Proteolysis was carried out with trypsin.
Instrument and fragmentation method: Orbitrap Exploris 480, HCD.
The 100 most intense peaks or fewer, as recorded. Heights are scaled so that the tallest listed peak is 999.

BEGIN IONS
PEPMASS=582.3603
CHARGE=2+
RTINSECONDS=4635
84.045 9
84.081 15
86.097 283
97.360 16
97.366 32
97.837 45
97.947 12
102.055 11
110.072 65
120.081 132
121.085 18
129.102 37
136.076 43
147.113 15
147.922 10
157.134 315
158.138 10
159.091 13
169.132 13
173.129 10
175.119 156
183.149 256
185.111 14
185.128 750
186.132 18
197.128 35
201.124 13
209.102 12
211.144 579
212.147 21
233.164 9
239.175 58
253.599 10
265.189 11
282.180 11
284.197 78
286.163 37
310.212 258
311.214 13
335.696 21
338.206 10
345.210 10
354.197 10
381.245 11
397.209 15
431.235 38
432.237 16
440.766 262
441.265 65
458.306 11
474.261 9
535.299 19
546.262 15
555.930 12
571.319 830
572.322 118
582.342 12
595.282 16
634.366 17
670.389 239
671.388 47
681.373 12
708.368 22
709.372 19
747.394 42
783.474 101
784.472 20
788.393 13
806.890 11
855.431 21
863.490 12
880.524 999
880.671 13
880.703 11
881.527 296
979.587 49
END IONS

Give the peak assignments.
175.119 y1, 474.261 y4, 571.319 y5, 286.163 y5++, 670.389 y6, 335.696 y6++, 783.474 y7, 880.524 y8, 440.766 y8++, 979.587 y9, 185.128 b2, 284.197 b3, 381.245 b4, 863.490 y8-NH3, 157.134 a2, 169.132 VP-CO internal, 183.149 PL-CO internal, 197.128 VP internal, 211.144 PL internal, 282.180 PLA internal, 310.212 LVP internal, 397.209 PLAD internal, 86.097 imm(L/I), 158.138 a2 iso1, 186.132 b2 iso1, 212.147 PL internal iso1, 311.214 LVP internal iso1, 441.265 y8++ iso1, 572.322 y5 iso1, 671.388 y6 iso1, 784.472 y7 iso1, 881.527 y8 iso1

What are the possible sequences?
ALVPLVPLADR (99%)

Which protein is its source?
histidine kinase (Pden_4128, A1B9J8), residues 251 to 261.

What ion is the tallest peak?
Assignment for m/z 880.524: y8, i.e. the last 8 residues (PLVPLADR), charge 1+.

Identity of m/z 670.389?
You are looking at y6 at m/z 670.389, which corresponds to the last 6 residues (VPLADR), charge 1+.